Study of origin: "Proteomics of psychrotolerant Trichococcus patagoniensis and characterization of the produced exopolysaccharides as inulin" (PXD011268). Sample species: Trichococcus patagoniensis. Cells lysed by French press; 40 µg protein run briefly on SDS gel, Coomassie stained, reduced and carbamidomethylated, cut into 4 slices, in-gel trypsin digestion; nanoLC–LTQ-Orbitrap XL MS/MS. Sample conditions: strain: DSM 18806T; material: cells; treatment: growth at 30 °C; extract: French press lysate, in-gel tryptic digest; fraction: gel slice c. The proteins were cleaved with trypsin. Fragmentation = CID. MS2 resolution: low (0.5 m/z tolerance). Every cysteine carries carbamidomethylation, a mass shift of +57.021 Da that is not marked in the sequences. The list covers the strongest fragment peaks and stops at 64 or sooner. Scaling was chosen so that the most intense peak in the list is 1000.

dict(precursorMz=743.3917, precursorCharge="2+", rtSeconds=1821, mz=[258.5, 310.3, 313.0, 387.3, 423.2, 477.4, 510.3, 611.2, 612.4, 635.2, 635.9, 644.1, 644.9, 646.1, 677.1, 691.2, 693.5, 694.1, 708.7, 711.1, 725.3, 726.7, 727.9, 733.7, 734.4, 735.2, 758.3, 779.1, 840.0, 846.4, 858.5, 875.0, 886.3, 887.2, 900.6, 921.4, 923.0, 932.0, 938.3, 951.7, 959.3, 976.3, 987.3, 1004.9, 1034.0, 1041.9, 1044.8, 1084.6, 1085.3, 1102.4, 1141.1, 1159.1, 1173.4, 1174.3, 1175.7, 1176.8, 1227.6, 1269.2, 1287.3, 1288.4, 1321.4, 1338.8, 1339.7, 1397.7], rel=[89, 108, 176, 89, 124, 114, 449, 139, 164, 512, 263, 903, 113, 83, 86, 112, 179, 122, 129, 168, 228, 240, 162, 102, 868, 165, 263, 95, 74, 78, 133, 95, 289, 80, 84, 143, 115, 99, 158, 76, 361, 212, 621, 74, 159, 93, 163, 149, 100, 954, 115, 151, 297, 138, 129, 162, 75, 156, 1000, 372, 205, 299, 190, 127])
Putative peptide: VVNADTQFTSLYK
Confidence in the match: probable, 90%
Modifications: none; Molecular formula: C67H104N16O22; Calculated monoisotopic mass: 1484.7511 Da; Precursor mass error: +11.9 ppm; Explained intensity: 58%; Cleavages seen: 9 of 12; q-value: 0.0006; Neutral mass: 1484.769 Da
Peak annotations: b3 at 313.0 | y3 at 423.2 | y4 at 510.3 | y5 at 611.2 | y11-H2O 2+ at 635.2 | y11 2+ at 644.1 | b7-NH3 at 711.1 | p-H2O 2+ at 734.4 | y6 at 758.3 | y7 at 886.3 | y7 isotope at 887.2 | b9-NH3 at 959.3 | b9 at 976.3 | y8 at 987.3 | y9 at 1102.4 | y10 at 1173.4 | y10 isotope at 1174.3 | y11 at 1287.3 | y11 isotope at 1288.4 | b12-H2O at 1321.4